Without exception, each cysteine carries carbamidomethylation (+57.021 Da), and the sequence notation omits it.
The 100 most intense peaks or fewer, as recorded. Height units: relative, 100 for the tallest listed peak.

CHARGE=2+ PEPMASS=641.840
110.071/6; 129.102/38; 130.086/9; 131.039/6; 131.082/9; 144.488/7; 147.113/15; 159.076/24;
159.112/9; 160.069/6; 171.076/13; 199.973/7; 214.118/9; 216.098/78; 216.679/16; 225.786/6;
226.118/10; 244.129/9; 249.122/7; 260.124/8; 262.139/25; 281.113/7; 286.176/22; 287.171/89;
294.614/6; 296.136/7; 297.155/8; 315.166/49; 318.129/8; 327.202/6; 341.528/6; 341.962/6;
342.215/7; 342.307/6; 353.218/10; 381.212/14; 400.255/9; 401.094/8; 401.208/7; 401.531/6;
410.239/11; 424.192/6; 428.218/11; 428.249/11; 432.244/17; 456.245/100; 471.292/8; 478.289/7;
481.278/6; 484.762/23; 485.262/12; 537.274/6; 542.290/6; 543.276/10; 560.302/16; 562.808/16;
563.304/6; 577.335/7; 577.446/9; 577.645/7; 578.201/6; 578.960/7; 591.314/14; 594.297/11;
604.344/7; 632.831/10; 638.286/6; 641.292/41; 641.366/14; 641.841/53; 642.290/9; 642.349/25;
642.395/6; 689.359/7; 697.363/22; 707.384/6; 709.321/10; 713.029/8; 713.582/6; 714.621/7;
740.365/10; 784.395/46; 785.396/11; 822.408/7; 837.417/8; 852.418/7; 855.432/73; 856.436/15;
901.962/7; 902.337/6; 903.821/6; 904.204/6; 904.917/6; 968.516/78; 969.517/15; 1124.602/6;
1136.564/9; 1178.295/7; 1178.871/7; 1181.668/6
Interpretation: TGGVLASHQGIDK
Est. probability: 99%
Not ruled out: none
Chemical formula: C54H91N17O19
Calculated monoisotopic mass: 1281.6677 Da
Protein's organism: Phaffia rhodozyma
Observed mass: 1281.665 Da
Stretches of unproven order: G10-I11
Fragment ions: 147.113 -> y1, 262.139 -> y2, 432.244 -> y4, 560.302 -> y5, 697.363 -> y6, 784.395 -> y7, 855.432 -> y8, 428.218 -> y8^2+, 968.516 -> y9, 484.762 -> y9^2+, 1124.602 -> y11, 562.808 -> y11^2+, 591.314 -> y12^2+, 159.076 -> b2, 216.098 -> b3, 315.166 -> b4, 428.249 -> b5, 1136.564 -> b12, 129.102 -> y1-H2O, 130.086 -> y1-NH3, 244.129 -> y2-H2O, 542.290 -> y5-H2O, 543.276 -> y5-NH3, 837.417 -> y8-H2O, 297.155 -> b4-H2O, 410.239 -> b5-H2O, 481.278 -> b6-H2O, 131.082 -> a2, 287.171 -> a4, 400.255 -> a5, 632.831 -> p-H2O^2+, 641.841 -> p^2+, 214.118 -> GGV internal, 296.136 -> ASH internal, 327.202 -> GGVL internal, 424.192 -> ASHQ internal, 110.071 -> immonium H, 485.262 -> y9^2+ M+1, 563.304 -> y11^2+ M+1, 785.396 -> y7 M+1, 856.436 -> y8 M+1, 969.517 -> y9 M+1

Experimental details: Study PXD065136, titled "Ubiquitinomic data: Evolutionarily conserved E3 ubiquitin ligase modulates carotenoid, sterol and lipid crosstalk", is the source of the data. The sample was taken from Phaffia rhodozyma. The sample: strain: CBS 6938; material: cells; time: 12 h culture; extract: K-ε-GG ubiquitin remnant peptide enrichment. The proteins were cleaved with trypsin. Mass spectrometer: Q Exactive HF-X. Fragmentation method: HCD.